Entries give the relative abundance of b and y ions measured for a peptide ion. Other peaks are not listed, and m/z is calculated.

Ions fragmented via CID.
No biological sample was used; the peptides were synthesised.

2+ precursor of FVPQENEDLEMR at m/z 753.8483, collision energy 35
247.144;1 b2+
306.159;1 y2+
344.197;1 b3+
435.202;1 y3+
472.255;1 b4+
518.224;1 y8++
548.286;1 y4+
582.253;1 y9++
601.298;1 b5+
630.780;100 y10++
663.313;1 y5+
680.314;2 y11++
715.341;1 b6+
792.356;1 y6+
844.384;1 b7+
906.399;1 y7+
959.411;1 b8+
1035.441;1 y8+
1072.495;1 b9+
1163.500;1 y9+
1201.537;1 b10+
1260.552;4 y10+
1332.578;1 b11+
1359.621;1 y11+

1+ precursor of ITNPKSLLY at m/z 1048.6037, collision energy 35
295.165;1 y2+
329.182;1 b3+
408.249;2 y3+
426.235;11 b4+
495.281;1 y4+
554.330;5 b5+
623.376;6 y5+
641.362;13 b6+
720.429;40 y6+
754.446;41 b7+
834.472;7 y7+
867.530;100 b8+
935.520;1 y8+

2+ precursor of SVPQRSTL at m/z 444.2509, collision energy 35
132.102;1 y1+
187.108;4 b2+
233.150;1 y2+
284.160;1 b3+
320.182;1 y3+
328.180;1 b6++
351.201;100 y6++
378.704;1 b7++
400.735;1 y7++
412.219;1 b4+
476.283;1 y4+
568.320;1 b5+
604.341;1 y5+
655.352;1 b6+
701.394;15 y6+
756.400;1 b7+
800.462;1 y7+